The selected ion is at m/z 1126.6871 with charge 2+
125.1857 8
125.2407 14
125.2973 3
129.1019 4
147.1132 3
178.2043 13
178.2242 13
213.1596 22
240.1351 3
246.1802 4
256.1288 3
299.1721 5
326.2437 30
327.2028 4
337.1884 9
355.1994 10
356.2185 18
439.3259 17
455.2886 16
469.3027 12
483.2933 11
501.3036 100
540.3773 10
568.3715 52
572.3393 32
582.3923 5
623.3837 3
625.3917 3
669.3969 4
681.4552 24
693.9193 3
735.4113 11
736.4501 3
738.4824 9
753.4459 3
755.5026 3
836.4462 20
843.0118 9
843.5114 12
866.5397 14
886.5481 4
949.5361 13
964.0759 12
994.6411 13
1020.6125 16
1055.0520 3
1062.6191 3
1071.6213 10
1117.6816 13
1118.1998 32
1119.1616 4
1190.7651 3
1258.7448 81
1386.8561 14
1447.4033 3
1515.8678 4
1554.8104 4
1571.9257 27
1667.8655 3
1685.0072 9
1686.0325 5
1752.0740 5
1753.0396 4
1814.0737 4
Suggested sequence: LVILEIGQKPVILTYAPGTVK
Match confidence: 99%
Molecular formula: C107H182N24O28
Bonds covered: 16 of 20
Residues whose order the peaks leave open: L1-V2, P10-V11, P17-T19
Peak assignments:
125.1857 8 none
125.2407 14 none
125.2973 3 none
129.1019 4 y(1)-H2O+
147.1132 3 y(1)+
178.2043 13 none
178.2242 13 none
213.1596 22 b(2)+
240.1351 3 none
246.1802 4 y(2)+
256.1288 3 internal PGT
299.1721 5 internal IGQ
326.2437 30 b(3)+
327.2028 4 none
337.1884 9 none
355.1994 10 internal PGTV
356.2185 18 internal ILE
439.3259 17 b(4)+
455.2886 16 internal VILE
469.3027 12 internal ILEI
483.2933 11 y(5)-H2O+
501.3036 100 y(5)+
540.3773 10 a(5)+
568.3715 52 b(5)+
572.3393 32 y(6)+
582.3923 5 none
623.3837 3 none
625.3917 3 none
669.3969 4 none
681.4552 24 b(6)+
693.9193 3 y(13)++
735.4113 11 y(7)+
736.4501 3 none
738.4824 9 b(7)+
753.4459 3 none
755.5026 3 none
836.4462 20 y(8)+
843.0118 9 y(16)++
843.5114 12 y(16)++ isotope
866.5397 14 b(8)+
886.5481 4 none
949.5361 13 y(9)+
964.0759 12 y(18)++
994.6411 13 b(9)+
1020.6125 16 y(19)++
1055.0520 3 none
1062.6191 3 y(10)+
1071.6213 10 none
1117.6816 13 prec-H2O++
1118.1998 32 prec-NH3++
1119.1616 4 none
1190.7651 3 b(11)+
1258.7448 81 y(12)+
1386.8561 14 y(13)+
1447.4033 3 none
1515.8678 4 none
1554.8104 4 none
1571.9257 27 y(15)+
1667.8655 3 none
1685.0072 9 y(16)+
1686.0325 5 y(16)+ isotope
1752.0740 5 b(16)+
1753.0396 4 none
1814.0737 4 y(17)+

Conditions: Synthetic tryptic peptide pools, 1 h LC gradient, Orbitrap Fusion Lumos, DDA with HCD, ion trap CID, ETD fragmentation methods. Recorded for this sample: run type: standard; material: synthetic tryptic peptide pool. Fragmentation type: HCD. Source: synthetic peptides.